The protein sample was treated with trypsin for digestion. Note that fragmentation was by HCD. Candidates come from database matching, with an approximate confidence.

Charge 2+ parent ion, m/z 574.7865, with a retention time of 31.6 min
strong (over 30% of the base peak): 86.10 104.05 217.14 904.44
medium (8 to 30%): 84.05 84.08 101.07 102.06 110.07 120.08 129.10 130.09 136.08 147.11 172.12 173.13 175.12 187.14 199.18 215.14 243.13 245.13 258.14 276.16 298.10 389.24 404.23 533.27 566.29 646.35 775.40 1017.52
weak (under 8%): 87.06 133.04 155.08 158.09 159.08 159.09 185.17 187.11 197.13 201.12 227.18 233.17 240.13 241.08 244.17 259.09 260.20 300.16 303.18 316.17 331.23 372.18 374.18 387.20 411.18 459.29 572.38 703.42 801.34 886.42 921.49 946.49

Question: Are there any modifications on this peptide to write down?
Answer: Negative.

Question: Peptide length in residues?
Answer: 9 residues in total.

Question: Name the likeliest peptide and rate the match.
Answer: MLEELETQR
Confidence in the match: 99%
Alternatives: none

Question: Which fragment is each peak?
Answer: 86.10 is immonium L/I; 217.14 is a2; 904.44 is y7; 104.05 is immonium M; 775.40 is y6; 646.35 is y5; 245.13 is b2; 533.27 is y4; 175.12 is y1; 84.05 is immonium E-H2O; 215.14 is LE-CO internal; 404.23 is y3; 101.07 is immonium Q; 243.13 is LE internal; 102.06 is immonium E; 1017.52 is y8; 886.42 is y7-H2O; 259.09 is EE internal; 372.18 is LEE internal; 303.18 is y2; 374.18 is b3; 158.09 is y1-NH3; 241.08 is EE-H2O internal; 387.20 is y3-NH3

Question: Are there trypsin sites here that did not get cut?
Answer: There are none.

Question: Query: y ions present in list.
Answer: y1, y2, y3, y4, y5, y6, y7 and y8.